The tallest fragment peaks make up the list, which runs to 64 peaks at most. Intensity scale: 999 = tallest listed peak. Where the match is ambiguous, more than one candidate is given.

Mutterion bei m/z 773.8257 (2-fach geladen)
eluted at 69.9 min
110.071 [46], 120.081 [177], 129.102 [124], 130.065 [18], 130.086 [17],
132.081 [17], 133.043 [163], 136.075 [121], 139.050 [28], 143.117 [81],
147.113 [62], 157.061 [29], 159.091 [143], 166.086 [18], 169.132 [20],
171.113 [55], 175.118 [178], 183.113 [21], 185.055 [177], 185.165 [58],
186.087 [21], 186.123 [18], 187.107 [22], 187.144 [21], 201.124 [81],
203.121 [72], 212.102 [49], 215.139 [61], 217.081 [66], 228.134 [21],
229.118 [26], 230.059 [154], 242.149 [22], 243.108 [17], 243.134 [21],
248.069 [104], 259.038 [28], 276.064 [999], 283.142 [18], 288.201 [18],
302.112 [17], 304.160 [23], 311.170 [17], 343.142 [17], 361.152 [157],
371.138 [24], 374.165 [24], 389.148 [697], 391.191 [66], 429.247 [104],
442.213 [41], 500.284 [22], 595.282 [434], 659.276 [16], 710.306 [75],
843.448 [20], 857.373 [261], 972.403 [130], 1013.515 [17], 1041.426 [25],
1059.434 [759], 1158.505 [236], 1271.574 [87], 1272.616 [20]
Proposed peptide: C[Carbamidomethyl]DLVSDFDGFSER, 99%
Modified residues: carbamidomethylation on C1
Chemical formula: C65H95N17O25S
Theoretical neutral mass: 1545.6406 Da
Share of listed intensity explained: 71%
Taxon: Homo sapiens
Order taken from the database: C1-D2, G9-F10
Peak labels: 276.06 is b2+, 1059.43 is y9+, 389.15 is b3+, 595.28 is y5+, 857.37 is y7+, 1158.51 is y10+, 175.12 is y1+, 120.08 is immonium F, 133.04 is a1+, 361.15 is a3+, 972.40 is y8+, 248.07 is a2+, 201.12 is internal DL-CO, 710.31 is y6+, 391.19 is y3+, 217.08 is internal SE, 229.12 is internal DL, 1041.43 is y9-H2O+, 371.14 is b3-H2O+, 374.17 is y3-NH3+, 304.16 is y2+, 187.11 is internal VS

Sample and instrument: Origin (species): Homo sapiens. The sample: clinical group: rheumatoid arthritis; material: CD14+ monocytes; treatment: tocilizumab; time: 4 months; method: LC-MS/MS Q Exactive. Fragment ions were generated by HCD.